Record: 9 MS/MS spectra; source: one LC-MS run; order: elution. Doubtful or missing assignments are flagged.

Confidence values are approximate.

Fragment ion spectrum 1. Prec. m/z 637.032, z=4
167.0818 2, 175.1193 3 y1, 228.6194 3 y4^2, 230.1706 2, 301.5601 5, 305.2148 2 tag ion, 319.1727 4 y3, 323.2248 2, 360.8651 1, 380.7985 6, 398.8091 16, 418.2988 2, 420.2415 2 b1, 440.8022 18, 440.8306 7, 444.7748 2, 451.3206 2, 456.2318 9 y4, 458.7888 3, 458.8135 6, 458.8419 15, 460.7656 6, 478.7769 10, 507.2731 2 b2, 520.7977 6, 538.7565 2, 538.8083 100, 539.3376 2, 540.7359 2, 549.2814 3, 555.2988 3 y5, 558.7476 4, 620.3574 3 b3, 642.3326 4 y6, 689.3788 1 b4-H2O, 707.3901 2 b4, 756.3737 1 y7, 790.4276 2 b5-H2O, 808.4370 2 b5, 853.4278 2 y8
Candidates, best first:
1. (tmtpro)-DSLSTHTS(ph)PSQS(ph)PNSVHGSR (confidence 0.45)
2. (tmtpro)-DSLSTHT(ph)SPSQS(ph)PNSVHGSR (confidence 0.10)
3. (tmtpro)-DSLSTHTS(ph)PS(ph)QSPNSVHGSR (confidence 0.10)
4. (tmtpro)-DSLSTHT(ph)S(ph)PSQSPNSVHGSR (confidence 0.10)
The site of the modification is ambiguous.

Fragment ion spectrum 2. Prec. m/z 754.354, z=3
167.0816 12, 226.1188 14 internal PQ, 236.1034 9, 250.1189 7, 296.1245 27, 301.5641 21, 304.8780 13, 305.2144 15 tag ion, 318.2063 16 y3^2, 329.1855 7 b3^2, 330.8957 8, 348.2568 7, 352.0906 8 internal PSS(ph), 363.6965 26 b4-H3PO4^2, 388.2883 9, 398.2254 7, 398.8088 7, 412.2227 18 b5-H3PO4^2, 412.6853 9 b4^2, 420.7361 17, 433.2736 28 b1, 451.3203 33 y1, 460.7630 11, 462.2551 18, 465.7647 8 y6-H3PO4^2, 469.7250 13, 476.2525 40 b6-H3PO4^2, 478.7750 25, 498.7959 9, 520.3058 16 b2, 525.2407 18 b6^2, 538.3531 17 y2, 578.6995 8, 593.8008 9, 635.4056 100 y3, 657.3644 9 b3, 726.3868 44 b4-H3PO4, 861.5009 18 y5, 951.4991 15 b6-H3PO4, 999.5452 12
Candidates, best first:
1. (tmtpro)-QSHS(ph)PQPSS(ph)PEPSK(tmtpro) (confidence 0.95)
2. (tmtpro)-QSHS(ph)PQPS(ph)SPEPSK(tmtpro) (confidence 0.05)
The site of the modification is ambiguous.
Formula: C78[13C]14H149N21[15N]4O36P2
Backbone bonds with an ion: 9 of 13
Residues whose order the peaks leave open: P5-Q6, P7-S9, P10-E11

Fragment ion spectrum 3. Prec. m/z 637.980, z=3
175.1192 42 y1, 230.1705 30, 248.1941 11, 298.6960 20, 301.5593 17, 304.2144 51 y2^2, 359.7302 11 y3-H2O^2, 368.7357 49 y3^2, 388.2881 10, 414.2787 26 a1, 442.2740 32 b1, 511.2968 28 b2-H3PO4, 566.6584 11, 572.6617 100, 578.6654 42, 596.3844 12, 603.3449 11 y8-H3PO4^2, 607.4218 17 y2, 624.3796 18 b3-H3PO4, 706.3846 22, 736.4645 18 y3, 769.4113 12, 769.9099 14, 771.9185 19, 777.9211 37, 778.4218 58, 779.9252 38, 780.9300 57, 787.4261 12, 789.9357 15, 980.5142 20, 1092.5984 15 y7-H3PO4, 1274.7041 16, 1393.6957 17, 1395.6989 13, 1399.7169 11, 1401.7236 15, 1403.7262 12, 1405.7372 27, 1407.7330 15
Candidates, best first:
1. (tmtpro)-HS(ph)LAS(ph)TDEK(tmtpro)R (confidence 0.50)
2. (tmtpro)-HS(ph)LAST(ph)DEK(tmtpro)R (confidence 0.45)
The site of the modification is ambiguous.

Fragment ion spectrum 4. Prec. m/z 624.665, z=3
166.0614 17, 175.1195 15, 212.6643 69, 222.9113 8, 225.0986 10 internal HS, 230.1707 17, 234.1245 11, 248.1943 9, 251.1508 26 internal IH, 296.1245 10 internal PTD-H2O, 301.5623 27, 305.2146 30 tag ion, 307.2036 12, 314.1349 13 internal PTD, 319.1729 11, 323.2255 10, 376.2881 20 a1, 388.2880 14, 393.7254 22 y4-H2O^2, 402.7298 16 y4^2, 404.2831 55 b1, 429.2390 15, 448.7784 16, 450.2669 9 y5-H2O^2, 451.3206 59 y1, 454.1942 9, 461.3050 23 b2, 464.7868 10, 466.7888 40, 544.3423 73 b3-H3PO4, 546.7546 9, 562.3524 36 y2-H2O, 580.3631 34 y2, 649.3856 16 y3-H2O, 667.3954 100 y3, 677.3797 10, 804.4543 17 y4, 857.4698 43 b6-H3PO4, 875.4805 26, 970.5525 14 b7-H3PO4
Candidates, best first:
1. (tmtpro)-VGT(ph)PTDIHSEK(tmtpro) (confidence 0.55)
2. (tmtpro)-VGTPT(ph)DIHSEK(tmtpro) (confidence 0.45)
The site of the modification is ambiguous.

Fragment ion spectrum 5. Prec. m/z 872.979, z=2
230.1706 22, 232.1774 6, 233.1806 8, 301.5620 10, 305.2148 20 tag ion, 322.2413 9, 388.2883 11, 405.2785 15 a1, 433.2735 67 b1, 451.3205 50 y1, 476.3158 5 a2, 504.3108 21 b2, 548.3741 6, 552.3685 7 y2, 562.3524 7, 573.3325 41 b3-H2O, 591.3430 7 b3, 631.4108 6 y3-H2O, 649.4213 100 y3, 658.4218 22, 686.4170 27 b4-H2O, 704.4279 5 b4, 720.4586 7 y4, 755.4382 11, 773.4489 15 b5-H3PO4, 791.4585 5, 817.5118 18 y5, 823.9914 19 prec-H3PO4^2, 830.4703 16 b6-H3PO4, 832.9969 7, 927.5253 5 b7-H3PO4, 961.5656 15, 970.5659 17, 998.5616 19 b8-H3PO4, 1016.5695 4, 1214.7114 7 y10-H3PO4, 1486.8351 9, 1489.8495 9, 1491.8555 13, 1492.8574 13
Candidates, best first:
1. (tmtpro)-QASIS(ph)GPAPTK(tmtpro) (confidence 0.50)
2. (tmtpro)-QAS(ph)ISGPAPTK(tmtpro) (confidence 0.45)
The site of the modification is ambiguous.

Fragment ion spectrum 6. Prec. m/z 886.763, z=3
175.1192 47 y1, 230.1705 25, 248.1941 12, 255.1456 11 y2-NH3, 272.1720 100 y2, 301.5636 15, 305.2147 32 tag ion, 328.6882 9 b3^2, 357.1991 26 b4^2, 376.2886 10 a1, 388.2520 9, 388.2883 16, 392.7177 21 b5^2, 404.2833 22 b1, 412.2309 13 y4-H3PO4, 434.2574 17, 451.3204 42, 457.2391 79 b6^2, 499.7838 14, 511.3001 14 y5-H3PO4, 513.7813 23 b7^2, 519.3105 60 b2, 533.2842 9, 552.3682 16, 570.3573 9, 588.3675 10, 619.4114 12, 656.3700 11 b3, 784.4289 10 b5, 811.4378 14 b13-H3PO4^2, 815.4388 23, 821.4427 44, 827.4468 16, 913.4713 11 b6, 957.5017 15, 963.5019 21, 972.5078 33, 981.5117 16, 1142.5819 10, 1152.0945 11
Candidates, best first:
1. (tmtpro)-VDHGAEIITQS(ph)PSRSSVAS(ph)PR (confidence 0.45)
2. (tmtpro)-VDHGAEIITQSPS(ph)RSSVAS(ph)PR (confidence 0.15)
3. (tmtpro)-VDHGAEIITQSPSRSS(ph)VAS(ph)PR (confidence 0.15)
4. (tmtpro)-VDHGAEIITQSPSRS(ph)SVAS(ph)PR (confidence 0.15)
The site of the modification is ambiguous.

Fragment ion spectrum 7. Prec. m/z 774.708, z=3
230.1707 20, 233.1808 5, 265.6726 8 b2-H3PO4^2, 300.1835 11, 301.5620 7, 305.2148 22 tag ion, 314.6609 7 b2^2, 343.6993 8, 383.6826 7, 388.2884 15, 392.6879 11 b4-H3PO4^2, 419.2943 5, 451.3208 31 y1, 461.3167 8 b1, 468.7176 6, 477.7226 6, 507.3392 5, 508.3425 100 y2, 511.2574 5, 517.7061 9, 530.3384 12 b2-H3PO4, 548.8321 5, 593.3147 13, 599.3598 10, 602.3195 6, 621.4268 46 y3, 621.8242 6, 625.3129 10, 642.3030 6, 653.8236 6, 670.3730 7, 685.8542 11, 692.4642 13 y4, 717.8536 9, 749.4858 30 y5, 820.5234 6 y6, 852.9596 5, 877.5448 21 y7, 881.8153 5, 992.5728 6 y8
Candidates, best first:
1. (tmtpro)-RS(ph)SS(ph)STM(ox)LDGAGALGK(tmtpro) (confidence 0.50)
2. (tmtpro)-RS(ph)S(ph)SSTM(ox)LDGAGALGK(tmtpro) (confidence 0.35)
The site of the modification is ambiguous.

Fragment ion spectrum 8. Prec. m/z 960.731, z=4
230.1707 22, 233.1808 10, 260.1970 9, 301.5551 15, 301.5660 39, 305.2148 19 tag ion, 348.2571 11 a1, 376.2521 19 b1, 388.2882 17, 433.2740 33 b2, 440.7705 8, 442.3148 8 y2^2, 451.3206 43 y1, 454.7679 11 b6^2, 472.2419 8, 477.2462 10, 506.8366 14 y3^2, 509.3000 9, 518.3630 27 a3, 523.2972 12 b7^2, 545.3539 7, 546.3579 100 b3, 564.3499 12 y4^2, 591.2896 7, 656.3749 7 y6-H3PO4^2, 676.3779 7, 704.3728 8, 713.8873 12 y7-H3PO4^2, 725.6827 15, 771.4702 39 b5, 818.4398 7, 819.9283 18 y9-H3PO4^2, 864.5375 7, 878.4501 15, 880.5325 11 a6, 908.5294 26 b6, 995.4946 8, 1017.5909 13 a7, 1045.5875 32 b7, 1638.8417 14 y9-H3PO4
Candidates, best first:
1. (tmtpro)-AGIPQHHPPM(ox)AQNLQYPDDS(ph)DDEK(tmtpro)K(tmtpro) (confidence 0.99)
Formula: C145[13C]21H259N38[15N]6O55PS
Backbone bonds with an ion: 10 of 24
Residues whose order the peaks leave open: P4-Q5, P8-D21

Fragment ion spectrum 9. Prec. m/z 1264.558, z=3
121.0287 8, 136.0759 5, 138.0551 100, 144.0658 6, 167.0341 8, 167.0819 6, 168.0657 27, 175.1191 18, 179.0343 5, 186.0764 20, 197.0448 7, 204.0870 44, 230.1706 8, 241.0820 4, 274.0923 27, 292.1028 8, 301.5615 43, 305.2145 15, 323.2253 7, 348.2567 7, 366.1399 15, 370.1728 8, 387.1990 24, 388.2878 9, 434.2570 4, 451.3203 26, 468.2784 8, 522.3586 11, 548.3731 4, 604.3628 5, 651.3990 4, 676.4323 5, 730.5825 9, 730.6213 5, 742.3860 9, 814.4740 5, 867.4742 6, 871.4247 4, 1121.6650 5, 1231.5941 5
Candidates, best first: not identified

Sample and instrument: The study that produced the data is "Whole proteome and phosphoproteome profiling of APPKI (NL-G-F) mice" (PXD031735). The material is from Mus musculus. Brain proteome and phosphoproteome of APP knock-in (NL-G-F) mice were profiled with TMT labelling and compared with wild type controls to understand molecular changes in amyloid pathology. Recorded for this sample: material: brain. The proteins had been digested by trypsin. Fragmentation was carried out by HCD, with Q Exactive HF as the instrument.